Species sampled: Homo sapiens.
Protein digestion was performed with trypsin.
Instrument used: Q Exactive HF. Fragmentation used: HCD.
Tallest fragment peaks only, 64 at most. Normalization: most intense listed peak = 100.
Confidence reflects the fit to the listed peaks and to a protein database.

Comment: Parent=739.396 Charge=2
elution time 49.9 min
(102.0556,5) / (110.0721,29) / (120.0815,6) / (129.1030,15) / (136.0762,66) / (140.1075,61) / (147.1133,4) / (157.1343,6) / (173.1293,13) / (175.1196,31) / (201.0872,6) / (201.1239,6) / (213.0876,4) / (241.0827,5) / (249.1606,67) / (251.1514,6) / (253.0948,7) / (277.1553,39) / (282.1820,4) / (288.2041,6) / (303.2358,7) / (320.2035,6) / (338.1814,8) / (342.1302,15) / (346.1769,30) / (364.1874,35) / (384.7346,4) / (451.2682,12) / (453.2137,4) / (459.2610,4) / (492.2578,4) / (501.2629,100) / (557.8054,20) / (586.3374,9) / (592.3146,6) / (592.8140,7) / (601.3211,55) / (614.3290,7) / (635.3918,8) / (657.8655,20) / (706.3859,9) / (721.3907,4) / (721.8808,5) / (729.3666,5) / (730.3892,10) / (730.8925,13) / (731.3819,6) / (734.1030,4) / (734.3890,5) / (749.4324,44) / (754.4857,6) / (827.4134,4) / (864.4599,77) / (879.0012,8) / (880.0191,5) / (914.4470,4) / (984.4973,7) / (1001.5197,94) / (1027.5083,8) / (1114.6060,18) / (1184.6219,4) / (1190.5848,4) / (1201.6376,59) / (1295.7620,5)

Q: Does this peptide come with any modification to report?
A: Yes. Modification(s): propionylation on K8.

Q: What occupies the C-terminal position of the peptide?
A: R = arginine.

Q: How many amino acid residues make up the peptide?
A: 11 amino acid residues.

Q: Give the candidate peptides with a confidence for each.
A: YLSLHDNK(prop)YIR (0.90)

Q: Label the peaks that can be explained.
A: 175.1196 [y1], 288.2041 [y2], 451.2682 [y3], 635.3918 [y4], 749.4324 [y5], 864.4599 [y6], 1001.5197 [y7], 501.2629 [y7 2+], 1114.6060 [y8], 557.8054 [y8 2+], 1201.6376 [y9], 601.3211 [y9 2+], 657.8655 [y10 2+], 277.1553 [b2], 364.1874 [b3], 614.3290 [b5], 1190.5848 [b9], 984.4973 [y7-NH3], 492.2578 [y7-H2O 2+], 592.3146 [y9-H2O 2+], 592.8140 [y9-NH3 2+], 346.1769 [b3-H2O], 459.2610 [b4-H2O], 249.1606 [a2], 586.3374 [a5], 730.3892 [precursor-H2O 2+], 173.1293 [LS-CO internal], 201.1239 [LS internal], 251.1514 [LH internal], 253.0948 [HD internal], 338.1814 [SLH internal], 453.2137 [SLHD internal], 110.0721 [imm H], 136.0762 [imm Y], 730.8925 [precursor-H2O 2+ 13C]

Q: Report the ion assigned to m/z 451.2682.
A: The ion at m/z 451.2682 is y3, corresponding to the last 3 residues (YIR), charge 1+.